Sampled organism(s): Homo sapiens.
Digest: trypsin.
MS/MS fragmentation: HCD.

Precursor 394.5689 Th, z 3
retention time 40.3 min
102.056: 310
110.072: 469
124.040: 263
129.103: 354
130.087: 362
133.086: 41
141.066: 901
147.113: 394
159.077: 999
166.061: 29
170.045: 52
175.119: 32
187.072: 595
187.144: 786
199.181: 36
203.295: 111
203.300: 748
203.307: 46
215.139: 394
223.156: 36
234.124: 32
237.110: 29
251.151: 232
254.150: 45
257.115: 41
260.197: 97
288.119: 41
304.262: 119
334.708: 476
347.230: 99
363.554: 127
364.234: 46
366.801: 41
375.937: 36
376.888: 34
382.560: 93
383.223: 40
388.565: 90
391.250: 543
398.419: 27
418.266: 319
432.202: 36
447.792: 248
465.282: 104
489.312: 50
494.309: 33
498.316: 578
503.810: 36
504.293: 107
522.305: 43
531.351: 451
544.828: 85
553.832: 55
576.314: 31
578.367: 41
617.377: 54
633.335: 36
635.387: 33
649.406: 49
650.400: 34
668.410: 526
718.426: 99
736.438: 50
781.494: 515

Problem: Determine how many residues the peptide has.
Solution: 11 residues in total.

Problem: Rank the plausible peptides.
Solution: GETLLHIASIK
Confidence in the match: 99%

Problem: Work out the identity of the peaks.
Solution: 147.113 (y1 +K), 260.197 (y2 +I), 347.230 (y3 +S), 418.266 (y4 +A), 531.351 (y5 +I), 668.410 (y6 +H), 334.708 (y6^2+), 781.494 (y7 +L), 391.250 (y7^2+), 447.792 (y8^2+ +L), 498.316 (y9^2+ +T), 187.072 (b2 +GE), 288.119 (b3 +T), 129.103 (y1-H2O), 130.087 (y1-NH3), 650.400 (y6-H2O), 489.312 (y9-H2O^2+), 553.832 (y10-H2O^2+), 633.335 (b6-H2O), 159.077 (a2), 388.565 (prec-H2O^3+), 187.144 (TL-CO internal), 215.139 (TL internal), 223.156 (LH-CO internal), 251.151 (LH internal), 364.234 (LLH internal), 465.282 (TLLH internal), 102.056 (imm E), 110.072 (imm H)